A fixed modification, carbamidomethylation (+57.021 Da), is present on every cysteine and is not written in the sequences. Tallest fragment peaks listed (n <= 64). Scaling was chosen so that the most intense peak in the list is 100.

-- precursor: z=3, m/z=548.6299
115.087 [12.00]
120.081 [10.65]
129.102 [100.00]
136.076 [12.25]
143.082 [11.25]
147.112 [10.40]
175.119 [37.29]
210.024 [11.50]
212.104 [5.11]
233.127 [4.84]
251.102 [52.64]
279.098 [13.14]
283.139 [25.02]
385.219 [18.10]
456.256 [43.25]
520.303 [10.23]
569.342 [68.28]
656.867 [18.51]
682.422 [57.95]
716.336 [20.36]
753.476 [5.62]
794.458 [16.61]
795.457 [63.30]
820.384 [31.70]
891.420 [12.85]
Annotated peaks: internal AA-CO at 115.087, y1-H2O at 129.102, imm Y at 136.076, internal AA at 143.082, y1 at 147.112, a2 at 251.102, b2 at 279.098, y3 at 385.219, y4 at 456.256, y5 at 569.342, y6 at 682.422, y7 at 753.476, b7 at 820.384, b8 at 891.420
Possible peptides:
1. DYLKADNAAIIAHTK - 50%
2. DYIKADNAAIIAHTK - 50%
These differ only by I and L, which have the same mass.

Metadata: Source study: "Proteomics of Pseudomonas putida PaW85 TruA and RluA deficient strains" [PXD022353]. Biological source: Pseudomonas putida KT2440. Experimental condition: strain: PaW85 (KT2440 isogenic); material: whole cells; genotype: truA deletion; medium: M9 glucose + casamino acids; time: mid-log phase. The proteins were cleaved with trypsin. Acquired on LTQ Orbitrap XL.